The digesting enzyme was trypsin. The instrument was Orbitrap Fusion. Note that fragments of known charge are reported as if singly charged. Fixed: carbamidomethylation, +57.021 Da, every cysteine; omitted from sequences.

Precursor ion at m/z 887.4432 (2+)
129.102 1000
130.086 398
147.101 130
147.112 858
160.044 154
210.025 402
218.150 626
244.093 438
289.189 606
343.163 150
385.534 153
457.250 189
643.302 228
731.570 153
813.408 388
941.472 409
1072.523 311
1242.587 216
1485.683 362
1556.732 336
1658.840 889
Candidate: DIREEGIQMGLNEAAK, probability 99%
PTMs: none | Monoisotopic mass: 1772.8727 Da | Precursor mass error: -0.5 ppm | Matched intensity: 82% | Order not shown by the fragments: I2-E5, G6-I7, G10-E13
Marked peaks:
129.102 1000 [y(1)-H2O]
130.086 398 [y(1)-NH3]
147.101 130 [?]
147.112 858 [y(1)]
160.044 154 [?]
210.025 402 [?]
218.150 626 [y(2)]
244.093 438 [int(NE)]
289.189 606 [y(3)]
343.163 150 [?]
385.534 153 [?]
457.250 189 [?]
643.302 228 [b(5)]
731.570 153 [?]
813.408 388 [b(7)]
941.472 409 [b(8)]
1072.523 311 [b(9)]
1242.587 216 [?]
1485.683 362 [b(13)]
1556.732 336 [b(14)]
1658.840 889 [y(15)]